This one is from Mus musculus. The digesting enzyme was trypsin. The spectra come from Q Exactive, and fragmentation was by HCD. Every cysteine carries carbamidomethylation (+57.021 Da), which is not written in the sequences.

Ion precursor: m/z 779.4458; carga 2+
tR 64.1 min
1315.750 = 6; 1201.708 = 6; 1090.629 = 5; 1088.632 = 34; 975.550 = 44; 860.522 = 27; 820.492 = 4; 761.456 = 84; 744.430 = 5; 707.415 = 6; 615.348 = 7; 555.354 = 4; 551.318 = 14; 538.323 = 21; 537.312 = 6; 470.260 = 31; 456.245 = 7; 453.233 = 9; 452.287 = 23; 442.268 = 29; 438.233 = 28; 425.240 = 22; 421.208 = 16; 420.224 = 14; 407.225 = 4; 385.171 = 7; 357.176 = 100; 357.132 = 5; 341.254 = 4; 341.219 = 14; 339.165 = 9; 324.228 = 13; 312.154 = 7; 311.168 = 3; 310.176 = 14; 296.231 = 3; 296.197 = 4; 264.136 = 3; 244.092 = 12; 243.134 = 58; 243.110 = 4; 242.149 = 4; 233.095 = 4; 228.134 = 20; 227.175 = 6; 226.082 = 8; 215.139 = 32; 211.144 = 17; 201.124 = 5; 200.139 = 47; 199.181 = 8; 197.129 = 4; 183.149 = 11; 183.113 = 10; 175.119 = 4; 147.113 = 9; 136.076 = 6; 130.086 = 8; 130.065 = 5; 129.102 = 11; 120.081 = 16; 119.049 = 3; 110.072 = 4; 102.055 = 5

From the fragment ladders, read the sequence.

In neutral form, the 2+ precursor at m/z 779.4458 has a mass of 1556.877 Da.

y series from the C-terminal end, starting value H2O + H+ (19.018):
y1 147.113: +128.095 = K
y2 310.176: +163.063 = Y
y3 438.233: +128.057 = Q
y4 551.318: +113.085 = L/I
y6 761.456: +210.138 = maybe L/I + P; order not shown
y7 860.522: +99.066 = V
y8 975.550: +115.028 = D
y9 1088.632: +113.082 = L/I
y10 1201.708: +113.076 = L/I
y11 1315.750: +114.042 = N
What remains between the final y ion and the whole peptide (MH+)? 242.13 = maybe E + L/I, or K + N; order not shown

Here is the b series, read from the N-terminus and starting from a proton (1.007):
b2 243.134: +242.127 = maybe E + L/I, or K + N; order not shown
b3 357.176: +114.042 = N
b4 470.260: +113.084 = L/I

Result: (242.127 Da)NLLDV(210.138 Da)LQYK, incomplete where a mass is shown. Any L could be I.

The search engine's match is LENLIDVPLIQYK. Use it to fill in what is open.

242.127: LE, 242.127 by calculation
210.138: PL, 210.137 by calculation
The peptide's calculated mass is 1556.881 Da.

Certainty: 99%
Fragment annotation: 102.055 -> imm(E), 129.102 -> y1-H2O+, 130.086 -> y1-NH3+, 136.076 -> imm(Y), 147.113 -> y1+, 183.149 -> int PL-CO, 197.129 -> int VP, 199.181 -> int LI-CO, 200.139 -> int NL-CO, 211.144 -> int PL, 215.139 -> a2+, 226.082 -> int EN-H2O, 227.175 -> int LI, 228.134 -> int NL, 242.149 -> int IQ, 243.134 -> b2+, 244.092 -> int EN, 310.176 -> y2+, 312.154 -> int DVP, 324.228 -> int PLI, 339.165 -> b3-H2O+, 341.219 -> int NLI, 357.176 -> b3+, 420.224 -> y3-H2O+, 421.208 -> y3-NH3+, 425.240 -> int IDVP, 438.233 -> y3+, 442.268 -> a4+, 452.287 -> int PLIQ, 453.233 -> b4-NH3+, 456.245 -> int NLID, 470.260 -> b4+, 551.318 -> y4+, 615.348 -> int PLIQY, 744.430 -> y6-NH3+, 761.456 -> y6+, 860.522 -> y7+, 975.550 -> y8+, 1088.632 -> y9+, 1201.708 -> y10+, 1315.750 -> y11+